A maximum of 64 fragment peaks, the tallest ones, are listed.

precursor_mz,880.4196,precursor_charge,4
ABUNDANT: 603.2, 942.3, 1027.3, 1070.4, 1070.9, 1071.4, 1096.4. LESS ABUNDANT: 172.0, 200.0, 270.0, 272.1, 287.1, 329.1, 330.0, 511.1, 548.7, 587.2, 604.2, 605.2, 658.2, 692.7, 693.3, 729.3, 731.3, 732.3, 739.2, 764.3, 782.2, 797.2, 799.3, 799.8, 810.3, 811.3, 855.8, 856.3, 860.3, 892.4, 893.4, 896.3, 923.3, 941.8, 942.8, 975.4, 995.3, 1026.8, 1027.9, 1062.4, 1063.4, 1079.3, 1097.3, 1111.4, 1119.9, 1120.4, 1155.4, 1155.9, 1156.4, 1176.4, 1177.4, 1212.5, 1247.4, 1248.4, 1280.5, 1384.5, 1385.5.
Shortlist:
#1 NGDPSYYVEAIAVSGIGDIAAAHANSDEKPTEEK (0.99)
Modifications: none; Formula: C151H232N40O57; Monoisotopic mass: 3517.6485 Da; Explained intensity: 54%; Bonds covered: 20 of 33; Source protein: Aminopeptidase N (Tery_0295, Q119P9); Position in protein: 660-693; Species: Trichodesmium erythraeum; Neutral mass: 3517.649 Da; Residues whose order the peaks leave open: N1-G2, P4-Y7, E9-A10, G15-I16, G17-D18, P30-K34
Annotated peaks: y5 603.2, y21^2 1070.9, y18^2 942.3, b10 1096.4, y20^2 1027.3, y23^2 1155.9, b2 172.0, y5+i 604.2, b3 287.1, y12 1384.5, b10+i 1097.3, y10 1176.4, y22^2 1120.4, y11 1247.4, y11+i 1248.4, y15^2 799.3, b7 797.2, y6 731.3, y16^2 855.8, y7 860.3, y8 975.4, y12^2 692.7, y10+i 1177.4, b3-17 270.0, b10-17 1079.3, b12 1280.5, y24^2 1212.5, y12+i 1385.5, b8 896.3, b10^2 548.7, y9 1062.4

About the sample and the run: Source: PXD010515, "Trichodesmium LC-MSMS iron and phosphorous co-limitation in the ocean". This one is from Trichodesmium erythraeum IMS101. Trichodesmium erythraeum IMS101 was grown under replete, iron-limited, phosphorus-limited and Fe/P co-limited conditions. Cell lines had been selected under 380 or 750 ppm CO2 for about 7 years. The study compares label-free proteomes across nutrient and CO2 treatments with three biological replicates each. Proteins were cut into peptides with trypsin. The mass spectrometer used for acquisition was Orbitrap Fusion. Fragment masses are of low resolution, good to about 0.5 m/z.